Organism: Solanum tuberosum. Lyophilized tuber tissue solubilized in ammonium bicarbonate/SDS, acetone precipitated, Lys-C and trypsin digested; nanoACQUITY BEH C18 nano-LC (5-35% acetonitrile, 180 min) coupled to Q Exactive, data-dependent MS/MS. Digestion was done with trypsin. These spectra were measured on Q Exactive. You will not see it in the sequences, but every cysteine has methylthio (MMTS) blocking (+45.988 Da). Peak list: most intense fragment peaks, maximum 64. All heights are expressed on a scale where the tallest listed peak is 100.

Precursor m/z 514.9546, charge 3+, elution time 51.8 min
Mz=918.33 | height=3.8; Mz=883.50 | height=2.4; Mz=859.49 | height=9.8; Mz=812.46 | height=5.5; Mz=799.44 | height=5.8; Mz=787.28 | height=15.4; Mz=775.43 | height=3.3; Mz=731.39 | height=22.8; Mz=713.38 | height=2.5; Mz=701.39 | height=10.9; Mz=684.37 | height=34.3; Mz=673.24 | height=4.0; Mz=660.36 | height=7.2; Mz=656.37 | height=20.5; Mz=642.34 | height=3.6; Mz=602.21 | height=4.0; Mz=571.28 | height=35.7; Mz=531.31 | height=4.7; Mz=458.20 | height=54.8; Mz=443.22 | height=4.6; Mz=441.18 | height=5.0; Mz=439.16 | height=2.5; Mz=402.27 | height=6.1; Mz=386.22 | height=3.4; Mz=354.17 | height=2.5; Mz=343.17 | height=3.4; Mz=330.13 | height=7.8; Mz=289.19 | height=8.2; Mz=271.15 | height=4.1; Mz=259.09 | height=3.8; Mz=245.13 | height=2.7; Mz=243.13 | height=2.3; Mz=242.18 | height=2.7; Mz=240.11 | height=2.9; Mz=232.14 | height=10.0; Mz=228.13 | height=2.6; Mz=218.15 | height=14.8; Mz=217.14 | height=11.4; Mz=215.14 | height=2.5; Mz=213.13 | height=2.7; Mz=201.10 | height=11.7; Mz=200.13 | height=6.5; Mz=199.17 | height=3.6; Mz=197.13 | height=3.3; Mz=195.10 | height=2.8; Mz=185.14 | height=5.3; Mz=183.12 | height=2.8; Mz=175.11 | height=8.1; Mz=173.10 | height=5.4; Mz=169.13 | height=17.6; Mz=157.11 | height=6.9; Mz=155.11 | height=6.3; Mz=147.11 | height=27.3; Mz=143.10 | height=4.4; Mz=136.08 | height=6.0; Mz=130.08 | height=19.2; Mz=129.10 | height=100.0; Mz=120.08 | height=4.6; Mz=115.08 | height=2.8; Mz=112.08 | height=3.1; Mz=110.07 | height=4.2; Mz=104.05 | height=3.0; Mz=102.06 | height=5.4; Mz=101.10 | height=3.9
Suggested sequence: RGEDLLKAEELAAK
Certainty: 0.99
Modified residues: none | Error: +0.4 ppm | Explained intensity: 63% | Bonds covered: 11 of 13 | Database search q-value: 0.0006 | Measured neutral mass: 1541.842 Da
Peak assignments:
Mz=918.33 | height=3.8 | label=unknown; Mz=883.50 | height=2.4 | label=b8; Mz=859.49 | height=9.8 | label=y8; Mz=812.46 | height=5.5 | label=b7; Mz=799.44 | height=5.8 | label=unknown; Mz=787.28 | height=15.4 | label=unknown; Mz=775.43 | height=3.3 | label=unknown; Mz=731.39 | height=22.8 | label=y7; Mz=713.38 | height=2.5 | label=y7-18; Mz=701.39 | height=10.9 | label=unknown; Mz=684.37 | height=34.3 | label=b6; Mz=673.24 | height=4.0 | label=unknown; Mz=660.36 | height=7.2 | label=y6; Mz=656.37 | height=20.5 | label=a6; Mz=642.34 | height=3.6 | label=y6-18; Mz=602.21 | height=4.0 | label=unknown; Mz=571.28 | height=35.7 | label=b5; Mz=531.31 | height=4.7 | label=y5; Mz=458.20 | height=54.8 | label=b4; Mz=443.22 | height=4.6 | label=int. AEEL; Mz=441.18 | height=5.0 | label=b4-17; Mz=439.16 | height=2.5 | label=unknown; Mz=402.27 | height=6.1 | label=y4; Mz=386.22 | height=3.4 | label=unknown; Mz=354.17 | height=2.5 | label=unknown; Mz=343.17 | height=3.4 | label=b3; Mz=330.13 | height=7.8 | label=int. AEE; Mz=289.19 | height=8.2 | label=y3; Mz=271.15 | height=4.1 | label=unknown; Mz=259.09 | height=3.8 | label=int. EE; Mz=245.13 | height=2.7 | label=unknown; Mz=243.13 | height=2.3 | label=int. EL; Mz=242.18 | height=2.7 | label=unknown; Mz=240.11 | height=2.9 | label=unknown; Mz=232.14 | height=10.0 | label=unknown; Mz=228.13 | height=2.6 | label=unknown; Mz=218.15 | height=14.8 | label=y2; Mz=217.14 | height=11.4 | label=unknown; Mz=215.14 | height=2.5 | label=int. EL-28; Mz=213.13 | height=2.7 | label=unknown; Mz=201.10 | height=11.7 | label=unknown; Mz=200.13 | height=6.5 | label=unknown; Mz=199.17 | height=3.6 | label=unknown; Mz=197.13 | height=3.3 | label=unknown; Mz=195.10 | height=2.8 | label=unknown; Mz=185.14 | height=5.3 | label=unknown; Mz=183.12 | height=2.8 | label=unknown; Mz=175.11 | height=8.1 | label=unknown; Mz=173.10 | height=5.4 | label=unknown; Mz=169.13 | height=17.6 | label=unknown; Mz=157.11 | height=6.9 | label=unknown; Mz=155.11 | height=6.3 | label=unknown; Mz=147.11 | height=27.3 | label=y1; Mz=143.10 | height=4.4 | label=unknown; Mz=136.08 | height=6.0 | label=unknown; Mz=130.08 | height=19.2 | label=unknown; Mz=129.10 | height=100.0 | label=y1-18; Mz=120.08 | height=4.6 | label=unknown; Mz=115.08 | height=2.8 | label=unknown; Mz=112.08 | height=3.1 | label=unknown; Mz=110.07 | height=4.2 | label=unknown; Mz=104.05 | height=3.0 | label=unknown; Mz=102.06 | height=5.4 | label=unknown; Mz=101.10 | height=3.9 | label=unknown